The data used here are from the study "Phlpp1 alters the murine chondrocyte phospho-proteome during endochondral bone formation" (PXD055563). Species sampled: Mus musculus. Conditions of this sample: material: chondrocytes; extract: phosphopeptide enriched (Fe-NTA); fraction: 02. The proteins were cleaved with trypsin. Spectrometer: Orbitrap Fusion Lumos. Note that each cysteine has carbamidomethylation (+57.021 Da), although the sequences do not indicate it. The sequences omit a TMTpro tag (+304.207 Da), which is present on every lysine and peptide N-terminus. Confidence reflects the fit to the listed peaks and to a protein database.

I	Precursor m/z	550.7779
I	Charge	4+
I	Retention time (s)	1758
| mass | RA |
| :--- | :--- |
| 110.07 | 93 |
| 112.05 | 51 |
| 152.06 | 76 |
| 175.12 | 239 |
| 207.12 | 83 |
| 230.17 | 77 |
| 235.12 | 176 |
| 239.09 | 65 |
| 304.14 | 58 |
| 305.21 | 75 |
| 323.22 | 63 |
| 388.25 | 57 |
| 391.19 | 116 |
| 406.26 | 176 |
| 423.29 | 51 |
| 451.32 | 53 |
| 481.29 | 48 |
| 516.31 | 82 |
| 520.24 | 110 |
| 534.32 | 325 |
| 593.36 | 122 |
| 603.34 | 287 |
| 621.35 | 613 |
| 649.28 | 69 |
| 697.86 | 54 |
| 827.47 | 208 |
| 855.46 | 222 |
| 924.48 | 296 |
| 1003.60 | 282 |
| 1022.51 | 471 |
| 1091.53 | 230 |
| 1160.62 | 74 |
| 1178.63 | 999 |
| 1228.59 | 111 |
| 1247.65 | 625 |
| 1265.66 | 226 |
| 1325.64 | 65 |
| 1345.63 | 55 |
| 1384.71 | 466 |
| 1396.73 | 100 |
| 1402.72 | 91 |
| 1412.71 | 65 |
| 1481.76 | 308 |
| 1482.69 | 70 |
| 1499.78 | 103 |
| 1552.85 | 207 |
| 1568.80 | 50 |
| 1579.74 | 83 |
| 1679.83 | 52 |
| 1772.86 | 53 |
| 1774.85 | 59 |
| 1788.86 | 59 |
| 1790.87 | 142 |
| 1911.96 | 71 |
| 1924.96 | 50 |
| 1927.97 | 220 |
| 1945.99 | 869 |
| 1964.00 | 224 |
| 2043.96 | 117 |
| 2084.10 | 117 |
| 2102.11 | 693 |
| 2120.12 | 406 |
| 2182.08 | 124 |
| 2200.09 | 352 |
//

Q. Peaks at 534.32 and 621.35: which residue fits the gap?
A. gap=87.03; residue=serine (S); residue mass=87.03

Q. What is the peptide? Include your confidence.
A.
- TQSPHS(+79.97)PKEESER, 99%

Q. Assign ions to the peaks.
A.
y1 175.12
y3 391.19
y4 520.24
y5 649.28
y7 1178.63
y8 1345.63
y9 1482.69
y10 1579.74
b1 406.26
b2 534.32
b3 621.35
b5 855.46
y7-H2O 1160.62
y8-H3PO4 1247.65
y9-H3PO4 1384.71
y10-H3PO4 1481.76
y11-H3PO4 1568.80
b2-H2O 516.31
b3-H2O 603.34
b6-H3PO4 924.48
a3 593.36
a5 827.47
precursor 2200.09
internal-PH-CO 207.12
internal-PH 235.12
imm. H 110.07
cleaved tag 305.21

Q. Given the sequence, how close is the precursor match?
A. By calculation the m/z is 550.7777, which means an error of +0.3 ppm.

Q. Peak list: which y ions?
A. y1, y3, y4, y5, y7, y8, y9 and y10.

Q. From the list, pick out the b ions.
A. b1, b2, b3 and b5.

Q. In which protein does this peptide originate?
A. Rho GTPase-activating protein 21 (Arhgap21, Q6DFV3), residues 1088 to 1100.